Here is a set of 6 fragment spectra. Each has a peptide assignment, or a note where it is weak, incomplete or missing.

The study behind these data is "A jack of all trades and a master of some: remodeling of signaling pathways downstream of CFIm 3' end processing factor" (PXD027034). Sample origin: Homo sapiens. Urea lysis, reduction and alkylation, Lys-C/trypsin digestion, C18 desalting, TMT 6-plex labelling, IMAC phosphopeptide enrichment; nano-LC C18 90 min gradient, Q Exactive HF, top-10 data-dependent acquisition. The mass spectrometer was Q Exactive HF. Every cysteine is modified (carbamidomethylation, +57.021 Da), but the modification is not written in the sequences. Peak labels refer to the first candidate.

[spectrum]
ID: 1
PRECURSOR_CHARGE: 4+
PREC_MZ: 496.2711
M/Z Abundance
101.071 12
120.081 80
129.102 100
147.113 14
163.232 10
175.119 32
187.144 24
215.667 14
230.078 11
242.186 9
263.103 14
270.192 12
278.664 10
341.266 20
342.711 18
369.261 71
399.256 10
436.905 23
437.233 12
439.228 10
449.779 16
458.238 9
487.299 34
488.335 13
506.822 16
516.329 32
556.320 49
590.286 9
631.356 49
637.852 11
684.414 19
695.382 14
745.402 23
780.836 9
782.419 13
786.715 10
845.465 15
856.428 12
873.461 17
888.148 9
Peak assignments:
mz,ion
175.119,y_1
487.299,y_4
270.192,b_2
369.261,b_3
516.329,b_4
631.356,b_5
745.402,b_6
873.461,b_7
437.233,b_7++
556.320,y_5-H3PO4
278.664,y_5-H3PO4++
684.414,y_6-H3PO4
342.711,y_6-H3PO4++
399.256,y_7-H3PO4++
449.779,y_8-H3PO4++
856.428,b_7-NH3
341.266,a_3
488.335,a_4
845.465,a_7
230.078,int DN
242.186,int IK
263.103,int FD
101.071,imm Q
120.081,imm F
Peptide: RLVFDNQLTIKS[+79.9663]PSKR
Estimated confidence: 98%
Could also be: none close
Calculated monoisotopic mass: 1981.0510 Da
Bond coverage: 8 of 15

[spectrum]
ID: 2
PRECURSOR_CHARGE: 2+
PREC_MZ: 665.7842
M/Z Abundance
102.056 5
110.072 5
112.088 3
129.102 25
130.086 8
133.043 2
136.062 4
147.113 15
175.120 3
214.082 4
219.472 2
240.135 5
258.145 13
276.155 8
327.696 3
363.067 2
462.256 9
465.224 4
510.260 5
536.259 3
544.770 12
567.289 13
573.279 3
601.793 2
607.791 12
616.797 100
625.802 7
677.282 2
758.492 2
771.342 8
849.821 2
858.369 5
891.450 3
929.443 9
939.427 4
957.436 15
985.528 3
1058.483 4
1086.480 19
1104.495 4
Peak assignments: -
Peptide: no confident match

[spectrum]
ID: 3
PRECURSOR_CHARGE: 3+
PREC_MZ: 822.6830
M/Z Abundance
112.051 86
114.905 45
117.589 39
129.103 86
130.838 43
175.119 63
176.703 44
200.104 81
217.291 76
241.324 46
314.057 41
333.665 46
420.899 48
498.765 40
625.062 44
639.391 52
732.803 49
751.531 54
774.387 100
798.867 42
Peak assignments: -
Peptide: unidentified

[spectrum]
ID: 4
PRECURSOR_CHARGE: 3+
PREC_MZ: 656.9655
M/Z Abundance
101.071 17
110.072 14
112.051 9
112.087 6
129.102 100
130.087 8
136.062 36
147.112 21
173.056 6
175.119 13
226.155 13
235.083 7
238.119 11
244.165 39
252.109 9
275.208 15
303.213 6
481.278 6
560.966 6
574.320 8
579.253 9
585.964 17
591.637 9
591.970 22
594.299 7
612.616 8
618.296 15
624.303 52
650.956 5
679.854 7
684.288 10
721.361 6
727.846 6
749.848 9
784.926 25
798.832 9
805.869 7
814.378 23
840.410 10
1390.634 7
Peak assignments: -
Peptide: unassigned

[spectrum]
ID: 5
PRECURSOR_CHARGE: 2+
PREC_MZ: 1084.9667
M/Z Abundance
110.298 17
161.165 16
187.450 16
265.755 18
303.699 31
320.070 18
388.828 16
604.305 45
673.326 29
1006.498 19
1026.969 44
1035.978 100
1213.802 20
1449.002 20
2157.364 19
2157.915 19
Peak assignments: -
Peptide: unidentified

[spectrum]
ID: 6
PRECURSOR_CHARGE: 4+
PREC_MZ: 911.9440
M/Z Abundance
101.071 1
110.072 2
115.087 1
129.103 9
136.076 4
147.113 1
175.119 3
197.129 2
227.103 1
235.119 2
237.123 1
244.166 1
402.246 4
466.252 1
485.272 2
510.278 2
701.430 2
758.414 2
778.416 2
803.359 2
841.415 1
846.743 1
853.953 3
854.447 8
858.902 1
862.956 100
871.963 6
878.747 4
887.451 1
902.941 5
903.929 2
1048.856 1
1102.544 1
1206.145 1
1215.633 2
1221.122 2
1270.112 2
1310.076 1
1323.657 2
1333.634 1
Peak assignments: -
Peptide: unidentified